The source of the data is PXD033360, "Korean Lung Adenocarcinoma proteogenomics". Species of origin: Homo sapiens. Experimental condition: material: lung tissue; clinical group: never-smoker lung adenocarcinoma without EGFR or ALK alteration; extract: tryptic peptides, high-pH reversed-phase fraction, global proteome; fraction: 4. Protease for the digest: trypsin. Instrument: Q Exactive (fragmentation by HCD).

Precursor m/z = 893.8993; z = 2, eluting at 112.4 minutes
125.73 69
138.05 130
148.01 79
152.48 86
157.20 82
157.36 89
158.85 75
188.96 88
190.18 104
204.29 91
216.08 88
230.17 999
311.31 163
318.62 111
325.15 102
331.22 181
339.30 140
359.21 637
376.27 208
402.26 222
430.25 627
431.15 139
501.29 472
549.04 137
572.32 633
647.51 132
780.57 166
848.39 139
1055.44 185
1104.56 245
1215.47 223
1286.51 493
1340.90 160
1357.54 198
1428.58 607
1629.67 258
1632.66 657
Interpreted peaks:
| m/z | ion |
|---|---|
| 1055.44 | y9+ |
| 1215.47 | y10+ +C(cam) |
| 1286.51 | y11+ +A |
| 1357.54 | y12+ +A |
| 1428.58 | y13+ +A |
| 359.21 | b1+ +(tmt)-E |
| 430.25 | b2+ +A |
| 501.29 | b3+ +A |
| 572.32 | b4+ +A |
| 1104.56 | b9+ |
| 331.22 | a1+ |
| 402.26 | a2+ |
| 230.17 | intact tag |
Sequence: (tmt)-EAAAC(cam)TSALC(cam)C(cam)MGR (probable, 90%)
Precursor mass error: +0.4 ppm | Intensity explained: 62% | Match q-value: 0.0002 | From protein: 2'-5'-oligoadenylate synthase 3 (OAS3, Q9Y6K5) | Species: Homo sapiens | Stretches of unproven order: T6-L9, C10-R14